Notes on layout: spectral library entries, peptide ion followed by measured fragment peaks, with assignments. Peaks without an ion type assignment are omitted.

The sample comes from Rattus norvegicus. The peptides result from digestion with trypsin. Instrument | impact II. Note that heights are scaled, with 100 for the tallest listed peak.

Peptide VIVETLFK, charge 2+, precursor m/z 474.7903
185.162=17 [a2],
213.162=23 [b2],
276.171=22 [y2-H2O],
294.179=24 [y2],
407.258=8 [y3],
425.253=10 [y7++],
443.254=14 [internal-IVET],
637.359=23 [y5],
736.424=100 [y6],
849.513=21 [y7]
Probability: 0.99

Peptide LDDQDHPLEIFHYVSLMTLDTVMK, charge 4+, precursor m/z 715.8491
201.120=11 [a2],
229.118=15 [b2],
278.153=18 [y2],
478.265=23 [y4],
593.292=51 [y5],
696.292=7 [a6],
706.374=57 [y6],
724.286=13 [b6],
737.398=9 [internal-PLEIFH],
789.402=6 [y7-H2O],
807.426=100 [y7],
938.464=49 [y8],
1051.548=12 [y9],
1138.580=40 [y10],
1233.566=9 [b21-H2O++],
1237.643=19 [y11],
1323.622=13 [b11],
1400.709=9 [y12],
1460.673=29 [b12],
1623.733=33 [b13],
1722.812=19 [b14],
1791.839=9 [b15-H2O],
1809.835=62 [b15],
1904.911=38 [b16-H2O],
1922.926=29 [b16],
2053.953=13 [b17],
2138.006=16 [b18-NH3],
2155.010=9 [b18],
2729.250=9 [y23-H2O],
2747.300=67 [y23]
Probability: 0.99

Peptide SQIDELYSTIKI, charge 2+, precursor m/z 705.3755
188.101=7 [a2],
199.072=13 [b2-NH3],
215.136=6 [internal-TI],
216.097=100 [b2],
242.185=5 [y2-H2O],
260.197=26 [y2],
329.181=27 [b3],
358.161=14 [internal-IDE],
373.275=7 [y3],
426.194=6 [b4-H2O],
471.241=12 [internal-IDEL],
555.241=7 [b5-H2O],
561.358=21 [y5],
573.247=18 [b5],
724.418=28 [y6],
837.505=12 [y7],
849.391=9 [b7],
966.553=18 [y8],
1081.574=93 [y9],
1194.658=67 [y10]
Probability: 0.99